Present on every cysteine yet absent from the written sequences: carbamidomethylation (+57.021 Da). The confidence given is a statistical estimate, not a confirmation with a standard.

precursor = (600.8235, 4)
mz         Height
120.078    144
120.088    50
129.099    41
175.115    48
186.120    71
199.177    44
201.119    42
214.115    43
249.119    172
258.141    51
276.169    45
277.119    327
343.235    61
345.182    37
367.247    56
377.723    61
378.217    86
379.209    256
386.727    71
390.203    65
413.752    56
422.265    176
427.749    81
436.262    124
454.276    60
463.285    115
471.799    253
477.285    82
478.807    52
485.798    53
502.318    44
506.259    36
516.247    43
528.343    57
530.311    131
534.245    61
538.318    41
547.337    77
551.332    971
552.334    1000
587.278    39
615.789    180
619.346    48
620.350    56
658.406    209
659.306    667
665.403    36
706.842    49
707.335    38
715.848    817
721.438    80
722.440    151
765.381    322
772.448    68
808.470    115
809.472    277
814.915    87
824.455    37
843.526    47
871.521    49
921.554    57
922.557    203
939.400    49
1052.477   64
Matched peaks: 715.848 -> y13++, 659.306 -> y12++, 765.381 -> y14++, 379.209 -> y3, 658.406 -> b5, 615.789 -> y11++, 530.311 -> b4, 436.262 -> b7++, 814.915 -> y15++, 378.217 -> b6-NH3++, 477.285 -> b8-NH3++, 427.749 -> b7-NH3++, 386.727 -> b6++, 772.448 -> b6, 390.203 -> y6-H2O++, 377.723 -> b6-H2O++, 367.247 -> b3, 485.798 -> b8++, 706.842 -> y13-H2O++, 871.521 -> b7, 843.526 -> a7, 502.318 -> a4, 587.278 -> y10++, 707.335 -> y13-NH3++
Best hit: RPLYKNVVLSGGSTMFRDFGR, 99%
Elemental formula: C107H170N32O29S
Calculated monoisotopic mass: 2399.2532 Da
Error: +4.9 ppm
Explained intensity: 41%
Bonds covered: 10 of 20
Source protein: Actin-related protein 3B (ACTR3B, Q9P1U1)
Neutral mass: 2399.265 Da
Stretches of unproven order: R1-L3, G12-D18, F19-R21

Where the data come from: The sample was sourced from Homo sapiens. The protein sample was treated with trypsin for digestion. Fragmented using HCD.